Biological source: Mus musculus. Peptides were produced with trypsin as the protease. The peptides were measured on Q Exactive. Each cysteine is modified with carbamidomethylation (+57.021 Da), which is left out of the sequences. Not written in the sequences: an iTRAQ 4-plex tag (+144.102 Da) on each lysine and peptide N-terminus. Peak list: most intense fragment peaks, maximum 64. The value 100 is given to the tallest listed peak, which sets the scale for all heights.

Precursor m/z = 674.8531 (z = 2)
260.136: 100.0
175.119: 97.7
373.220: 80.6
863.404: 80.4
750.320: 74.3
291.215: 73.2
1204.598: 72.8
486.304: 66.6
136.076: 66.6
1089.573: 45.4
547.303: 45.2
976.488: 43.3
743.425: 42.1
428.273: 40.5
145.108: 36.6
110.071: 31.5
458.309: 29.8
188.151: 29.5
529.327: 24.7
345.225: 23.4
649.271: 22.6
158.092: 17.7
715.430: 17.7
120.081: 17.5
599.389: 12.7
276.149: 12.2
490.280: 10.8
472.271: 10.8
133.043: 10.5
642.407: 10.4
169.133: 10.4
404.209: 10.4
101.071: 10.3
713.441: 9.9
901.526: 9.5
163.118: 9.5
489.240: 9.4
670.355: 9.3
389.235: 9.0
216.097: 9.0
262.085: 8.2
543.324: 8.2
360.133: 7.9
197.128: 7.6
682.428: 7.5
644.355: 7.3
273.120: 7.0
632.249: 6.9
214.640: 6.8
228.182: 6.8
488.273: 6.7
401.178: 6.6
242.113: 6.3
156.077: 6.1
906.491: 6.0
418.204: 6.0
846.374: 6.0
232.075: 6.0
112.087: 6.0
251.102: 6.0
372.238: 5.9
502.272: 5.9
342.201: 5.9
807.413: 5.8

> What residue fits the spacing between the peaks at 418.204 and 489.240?
The interval measures 71.036 and matches alanine (A), residue mass 71.037.

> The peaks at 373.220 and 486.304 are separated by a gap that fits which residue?
The gap amounts to 113.084; the matching residue is leucine or isoleucine (L/I) at residue mass 113.084.

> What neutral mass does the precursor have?
1347.692 Da, which is the difference m/z − 1.00728 multiplied by 2.

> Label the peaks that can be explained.
y1 175.119, y3 418.204, y4 489.240, y5 649.271, y6 750.320, y7 863.404, y8 976.488, y9 1089.573, b1 260.136, b2 373.220, b3 486.304, b4 599.389, y1-NH3 158.092, y2-NH3 273.120, y3-NH3 401.178, y5-NH3 632.249, y7-NH3 846.374, b5-H2O 682.428, a2 345.225, a3 458.309, internal CA 232.075, internal TC 262.085, internal CAQ 360.133, imm(Q) 101.071, imm(R-NH3) 112.087, imm(C(cam)) 133.043, tag ion 145.108

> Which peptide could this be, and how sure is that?
#1 DLLLTCAQDR (confidence 99%)

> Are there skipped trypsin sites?
Missed cleavages: none.

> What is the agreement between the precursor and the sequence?
Theoretical m/z = 674.8542, thus error = -1.6 ppm.